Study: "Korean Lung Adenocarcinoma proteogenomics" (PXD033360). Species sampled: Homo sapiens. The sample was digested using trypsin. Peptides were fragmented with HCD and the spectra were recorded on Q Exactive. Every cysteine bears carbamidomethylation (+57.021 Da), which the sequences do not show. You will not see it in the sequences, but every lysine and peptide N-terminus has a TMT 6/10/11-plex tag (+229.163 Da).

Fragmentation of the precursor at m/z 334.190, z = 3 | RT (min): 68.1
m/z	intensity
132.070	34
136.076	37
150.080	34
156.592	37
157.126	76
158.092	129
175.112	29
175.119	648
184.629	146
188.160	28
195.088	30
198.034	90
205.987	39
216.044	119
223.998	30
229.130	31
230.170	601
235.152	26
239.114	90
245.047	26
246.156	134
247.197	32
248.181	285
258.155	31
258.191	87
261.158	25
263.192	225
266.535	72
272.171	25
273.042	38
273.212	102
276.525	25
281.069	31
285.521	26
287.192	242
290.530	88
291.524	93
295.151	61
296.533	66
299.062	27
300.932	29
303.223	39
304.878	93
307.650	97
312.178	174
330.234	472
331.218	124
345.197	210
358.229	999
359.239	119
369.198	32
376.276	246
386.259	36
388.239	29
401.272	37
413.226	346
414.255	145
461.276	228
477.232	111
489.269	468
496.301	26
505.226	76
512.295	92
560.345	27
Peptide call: GAMVTHR
Confidence: confident
Modified residues: only the fixed ones
Molecular formula: C39[13C]4H74N13[15N]O11S
Intensity explained: 56%
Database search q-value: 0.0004
From protein: Long-chain-fatty-acid--CoA ligase 1 (ACSL1, P33121)
Residues: 285-291
Organism: Homo sapiens
Stretches of unproven order: none
Assigned peaks:
132.070	34	?
136.076	37	?
150.080	34	?
156.592	37	y2 2+
157.126	76	?
158.092	129	y1-NH3
175.112	29	?
175.119	648	y1
184.629	146	?
188.160	28	?
195.088	30	?
198.034	90	?
205.987	39	?
216.044	119	?
223.998	30	?
229.130	31	?
230.170	601	tag ion
235.152	26	?
239.114	90	int(TH)
245.047	26	?
246.156	134	?
247.197	32	?
248.181	285	?
258.155	31	?
258.191	87	?
261.158	25	?
263.192	225	?
266.535	72	?
272.171	25	?
273.042	38	?
273.212	102	?
276.525	25	?
281.069	31	?
285.521	26	?
287.192	242	b1
290.530	88	?
291.524	93	?
295.151	61	y2-NH3
296.533	66	?
299.062	27	?
300.932	29	?
303.223	39	?
304.878	93	?
307.650	97	?
312.178	174	y2
330.234	472	a2
331.218	124	?
345.197	210	?
358.229	999	b2
359.239	119	?
369.198	32	?
376.276	246	?
386.259	36	?
388.239	29	?
401.272	37	?
413.226	346	y3
414.255	145	?
461.276	228	a3
477.232	111	?
489.269	468	b3
496.301	26	?
505.226	76	?
512.295	92	y4
560.345	27	?